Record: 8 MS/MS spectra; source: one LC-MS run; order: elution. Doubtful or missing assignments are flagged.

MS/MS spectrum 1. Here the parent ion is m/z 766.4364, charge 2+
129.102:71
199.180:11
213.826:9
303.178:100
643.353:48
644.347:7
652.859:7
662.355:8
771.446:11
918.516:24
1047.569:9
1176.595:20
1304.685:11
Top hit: LIKEEFKPKNER isolated at M+1, confident
Molecular formula: C69H115N19O20 | Calculated monoisotopic mass: 1529.8566 Da | Explained intensity: 44%
Labelled peaks: 643.353 (y5), 918.516 (y7), 1176.595 (y9), 199.180 (a2), 1304.685 (y10), 771.446 (y6), 1047.569 (y8), 652.859 (y10(2+)), 644.347 (y10-17(2+))

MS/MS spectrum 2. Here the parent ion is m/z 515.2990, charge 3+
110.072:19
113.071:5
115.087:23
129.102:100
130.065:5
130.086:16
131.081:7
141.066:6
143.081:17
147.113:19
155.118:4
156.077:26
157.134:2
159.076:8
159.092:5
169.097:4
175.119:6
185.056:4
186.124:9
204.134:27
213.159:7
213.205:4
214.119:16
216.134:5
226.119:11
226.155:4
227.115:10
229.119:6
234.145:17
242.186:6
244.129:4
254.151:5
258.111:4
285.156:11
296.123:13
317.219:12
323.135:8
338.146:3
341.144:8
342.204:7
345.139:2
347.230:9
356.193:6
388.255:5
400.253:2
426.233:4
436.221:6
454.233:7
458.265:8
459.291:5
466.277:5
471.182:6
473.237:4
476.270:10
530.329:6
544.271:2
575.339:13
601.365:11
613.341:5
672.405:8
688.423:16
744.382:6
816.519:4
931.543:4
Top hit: no reliable match

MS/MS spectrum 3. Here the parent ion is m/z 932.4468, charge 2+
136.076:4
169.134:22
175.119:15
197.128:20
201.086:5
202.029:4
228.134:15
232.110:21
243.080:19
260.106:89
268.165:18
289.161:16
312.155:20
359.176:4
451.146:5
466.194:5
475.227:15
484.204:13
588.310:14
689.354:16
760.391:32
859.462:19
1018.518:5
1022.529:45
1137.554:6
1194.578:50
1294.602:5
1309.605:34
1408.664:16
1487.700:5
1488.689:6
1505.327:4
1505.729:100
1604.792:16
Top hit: VC[Carbamidomethyl]VPAE[Methyl]GDYVATVGE[Methyl]NR, probable
Molecular formula: C79H126N22O28S | Calculated monoisotopic mass: 1862.8833 Da | Explained intensity: 84%
Labelled peaks: 1505.729 (y14), 260.106 (b2), 1194.578 (y11), 1022.529 (y9), 760.391 (y7), 169.134 (internal-VP-28), 232.110 (a2), 312.155 (internal-PAE[Methyl]), 197.128 (internal-VP), 859.462 (y8), 268.165 (internal-VPA), 689.354 (y6), 1604.792 (y15), 289.161 (y2), 1408.664 (y13), 175.119 (y1), 588.310 (y5), 484.204 (internal-PAE[Methyl]GD), 1137.554 (y10), 1488.689 (y14-17), 1487.700 (y14-18), 201.086 (internal-E[Methyl]G), 359.176 (b3), 136.076 (imm Y)

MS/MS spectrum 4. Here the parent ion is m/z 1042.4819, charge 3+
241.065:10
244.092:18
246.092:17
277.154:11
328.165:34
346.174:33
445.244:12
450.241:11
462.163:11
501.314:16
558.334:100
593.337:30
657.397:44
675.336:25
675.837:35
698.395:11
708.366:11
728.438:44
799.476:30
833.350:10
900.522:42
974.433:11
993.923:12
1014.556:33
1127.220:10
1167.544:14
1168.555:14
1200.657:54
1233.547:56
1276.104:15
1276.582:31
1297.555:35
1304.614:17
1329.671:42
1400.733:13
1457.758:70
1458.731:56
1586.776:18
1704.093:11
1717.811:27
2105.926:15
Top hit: LSMGGEPTFVAADDMEAAEWNTAAVGPTKR isolated at M+3, probable
Molecular formula: C134H208N36O46S2 | Calculated monoisotopic mass: 3121.4485 Da | Explained intensity: 51%
Labelled peaks: 558.334 (y5), 1200.657 (y11), 657.397 (y6), 728.438 (y7), 900.522 (y9), 1329.671 (y12), 328.165 (internal-PTF-18), 1014.556 (y10), 346.174 (internal-PTF), 1276.582 (b13), 799.476 (y8), 244.092 (internal-GGE), 246.092 (internal-MGG), 501.314 (y4), 1400.733 (y13), 445.244 (internal-PTFV)

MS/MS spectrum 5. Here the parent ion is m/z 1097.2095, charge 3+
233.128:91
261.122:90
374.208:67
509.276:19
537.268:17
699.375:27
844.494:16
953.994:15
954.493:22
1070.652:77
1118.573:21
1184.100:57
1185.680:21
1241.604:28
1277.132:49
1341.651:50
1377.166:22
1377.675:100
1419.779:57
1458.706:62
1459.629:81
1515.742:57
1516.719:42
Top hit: YPIYAEADMTIDSRDEPHDVIVTE[Methyl]IINR, unlikely; YPIYAEADMTIDSRDEPHD[Methyl]VIVTEIINR, unlikely
Positional isomers that this scan does not fully resolve.
Labelled peaks for the leading candidate: 233.128 (a2), 261.122 (b2), 1070.652 (y9), 374.208 (b3), 1458.706 (y25(2+)), 1184.100 (y20(2+)), 1419.779 (y12), 1341.651 (y23(2+)), 1277.132 (y22(2+)), 1241.604 (y21(2+)), 1377.166 (y24(2+)), 954.493 (y16(2+) M+1), 1185.680 (y10), 1118.573 (y19(2+)), 509.276 (a4), 537.268 (b4), 953.994 (y16(2+))

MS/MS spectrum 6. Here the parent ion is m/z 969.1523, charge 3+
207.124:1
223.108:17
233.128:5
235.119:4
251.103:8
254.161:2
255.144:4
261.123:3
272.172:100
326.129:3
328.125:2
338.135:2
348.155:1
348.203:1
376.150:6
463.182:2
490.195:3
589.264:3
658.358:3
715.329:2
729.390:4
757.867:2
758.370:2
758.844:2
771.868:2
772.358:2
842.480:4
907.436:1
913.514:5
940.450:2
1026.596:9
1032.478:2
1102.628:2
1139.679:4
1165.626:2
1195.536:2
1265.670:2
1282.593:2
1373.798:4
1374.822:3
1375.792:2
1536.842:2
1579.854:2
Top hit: SYSPYDNVEAKDYPHILALAGLTDPR, probable
Molecular formula: C131H197N33O42 | Calculated monoisotopic mass: 2904.4294 Da | Explained intensity: 86% | Peptide ends: one end was not made by the enzyme
Labelled peaks: 272.172 (y2), 223.108 (a2), 1026.596 (y10), 251.103 (b2), 376.150 (internal-PYD), 913.514 (y9), 233.128 (internal-PY-28), 1139.679 (y11), 235.119 (internal-PH), 729.390 (y7), 842.480 (y8), 1373.798 (y13), 255.144 (y2-17), 658.358 (y6), 261.123 (internal-PY), 589.264 (internal-PYDNV), 490.195 (internal-PYDN), 254.161 (y2-18), 1536.842 (y14), 463.182 (internal-SPYD), 338.135 (b3), 1032.478 (b18(2+)), 348.203 (internal-PHI), 207.124 (internal-PH-28), 348.155 (internal-YSP)

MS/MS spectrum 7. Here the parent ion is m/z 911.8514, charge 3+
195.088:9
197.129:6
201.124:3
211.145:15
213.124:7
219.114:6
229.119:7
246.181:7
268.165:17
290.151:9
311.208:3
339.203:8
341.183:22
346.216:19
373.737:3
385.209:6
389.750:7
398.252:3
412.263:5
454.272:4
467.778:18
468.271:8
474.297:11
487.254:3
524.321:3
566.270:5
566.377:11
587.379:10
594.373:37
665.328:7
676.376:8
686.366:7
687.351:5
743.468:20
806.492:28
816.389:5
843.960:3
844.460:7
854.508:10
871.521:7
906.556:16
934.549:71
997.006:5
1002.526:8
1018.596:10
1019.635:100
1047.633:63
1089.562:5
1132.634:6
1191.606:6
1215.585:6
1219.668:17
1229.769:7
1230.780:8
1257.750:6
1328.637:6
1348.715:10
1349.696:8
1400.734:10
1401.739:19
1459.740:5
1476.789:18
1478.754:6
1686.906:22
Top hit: LGARPVPLQ[Deamidated]IPIGAESNFQGVVDLIK isolated at M+1, likely; LGARPVPLQIPIGAESNFQGVVDLIK isolated at M+2, unlikely
A deamidated peptide is hard to tell from a heavier isotope of the unmodified one.
Labelled peaks for the leading candidate: 594.373 (b6), 1686.906 (y16), 743.468 (y7), 346.216 (b7(2+)), 1401.739 (y13-18), 1476.789 (y14), 1219.668 (y11), 268.165 (internal-PIG), 566.377 (a6), 854.508 (y8-17), 1018.596 (y9), 1348.715 (y12), 587.379 (y5), 339.203 (internal-PIGA), 871.521 (y8), 844.460 (y16(2+) M+1), 1132.634 (y10), 1459.740 (y14-17), 843.960 (y16(2+)), 398.252 (b4)

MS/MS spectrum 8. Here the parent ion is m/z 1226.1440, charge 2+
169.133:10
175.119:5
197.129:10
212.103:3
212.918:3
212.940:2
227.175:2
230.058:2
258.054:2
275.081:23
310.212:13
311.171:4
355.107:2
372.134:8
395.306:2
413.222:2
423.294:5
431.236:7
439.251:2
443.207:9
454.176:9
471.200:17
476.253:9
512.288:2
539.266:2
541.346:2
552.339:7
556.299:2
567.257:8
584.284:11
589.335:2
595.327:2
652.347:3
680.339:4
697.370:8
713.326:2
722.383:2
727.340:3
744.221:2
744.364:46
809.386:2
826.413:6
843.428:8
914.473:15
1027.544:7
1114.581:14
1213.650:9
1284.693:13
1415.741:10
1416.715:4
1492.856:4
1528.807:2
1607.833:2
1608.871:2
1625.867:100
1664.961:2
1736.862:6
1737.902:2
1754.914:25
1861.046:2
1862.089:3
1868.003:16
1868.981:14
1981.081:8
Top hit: no confident match

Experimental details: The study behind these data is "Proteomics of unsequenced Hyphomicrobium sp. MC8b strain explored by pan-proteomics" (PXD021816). The sample was taken from Hyphomicrobium sp. MC8b. The sample: strain: MC8b; material: cells; medium: mineral minimal medium; time: exponential phase; genome: PRJEB40967. Protein digestion was performed with trypsin. MS instrument: Q Exactive HF.